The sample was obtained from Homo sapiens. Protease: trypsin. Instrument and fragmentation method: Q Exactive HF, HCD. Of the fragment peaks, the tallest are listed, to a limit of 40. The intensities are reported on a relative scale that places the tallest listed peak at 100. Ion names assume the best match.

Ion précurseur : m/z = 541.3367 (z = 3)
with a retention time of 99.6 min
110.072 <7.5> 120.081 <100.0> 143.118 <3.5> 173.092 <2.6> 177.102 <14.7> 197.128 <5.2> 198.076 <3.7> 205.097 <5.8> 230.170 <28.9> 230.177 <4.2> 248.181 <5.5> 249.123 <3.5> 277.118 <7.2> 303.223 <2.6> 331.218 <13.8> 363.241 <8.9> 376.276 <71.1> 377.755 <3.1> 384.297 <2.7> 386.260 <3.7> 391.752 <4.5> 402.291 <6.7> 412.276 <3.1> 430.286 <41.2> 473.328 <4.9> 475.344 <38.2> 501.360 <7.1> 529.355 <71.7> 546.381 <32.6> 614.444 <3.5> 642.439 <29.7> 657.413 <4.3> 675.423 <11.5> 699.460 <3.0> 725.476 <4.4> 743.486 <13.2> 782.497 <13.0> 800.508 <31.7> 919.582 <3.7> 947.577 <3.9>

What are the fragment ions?
y1 376.276 | y2 475.344 | y3 546.381 | y4 675.423 | b1 331.218 | b2 430.286 | b3 529.355 | b4 642.439 | b5 743.486 | b6 800.508 | b7 947.577 | y4-H2O 657.413 | b2-H2O 412.276 | b5-H2O 725.476 | b6-H2O 782.497 | a1 303.223 | a2 402.291 | a3 501.360 | a4 614.444 | a7 919.582 | internal-GF-CO 177.102 | internal-GF 205.097 | internal-FE-CO 249.123 | internal-FE 277.118 | Imm-F 120.081 | cleaved tag 230.170

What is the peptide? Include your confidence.
[TMT6plex]-TVVLTGFEAVK[TMT6plex], 0.99

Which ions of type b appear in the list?
b1, b2, b3, b4, b5, b6 and b7.

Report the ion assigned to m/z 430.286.
Identity of m/z 430.286: b2 - the first 2 residues (TV), charge 1+.